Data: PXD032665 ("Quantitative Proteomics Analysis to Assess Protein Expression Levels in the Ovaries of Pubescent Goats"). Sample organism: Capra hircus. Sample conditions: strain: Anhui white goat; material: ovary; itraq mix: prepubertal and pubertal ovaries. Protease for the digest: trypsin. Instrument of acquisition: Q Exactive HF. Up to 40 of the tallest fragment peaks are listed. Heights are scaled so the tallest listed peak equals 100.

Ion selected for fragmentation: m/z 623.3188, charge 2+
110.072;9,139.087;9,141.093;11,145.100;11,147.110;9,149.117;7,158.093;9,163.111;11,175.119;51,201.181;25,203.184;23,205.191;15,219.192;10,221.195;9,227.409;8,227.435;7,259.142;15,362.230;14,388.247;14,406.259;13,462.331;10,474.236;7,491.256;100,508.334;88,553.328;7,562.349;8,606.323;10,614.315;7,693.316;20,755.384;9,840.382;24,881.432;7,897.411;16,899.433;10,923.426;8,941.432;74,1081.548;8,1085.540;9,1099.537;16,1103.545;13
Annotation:
ion	m/z
y1 +R	175.119
y5	491.256
y7 +SD	693.316
y8 +F	840.382
b1 +(itraq8)-T	406.259
b2 +F	553.328
b4 +SD	755.384
b6 +GS	899.433
y1-NH3	158.093
y2-NH3	259.142
b6-H2O	881.432
p-H2O²⁺	614.315
Best hit: (itraq8)-TFSDGSATR, 99%
Modified residues: an iTRAQ 8-plex tag on the N-terminus | Chemical formula: C45[13C]7H84N15[15N]O19 | Theoretical neutral mass: 1244.6304 Da | Precursor mass error: -5.9 ppm | Share of listed intensity explained: 37% | Cleavages seen: 5 of 8 | Residues whose order the peaks leave open: S3-D4, G5-S6, A7-T8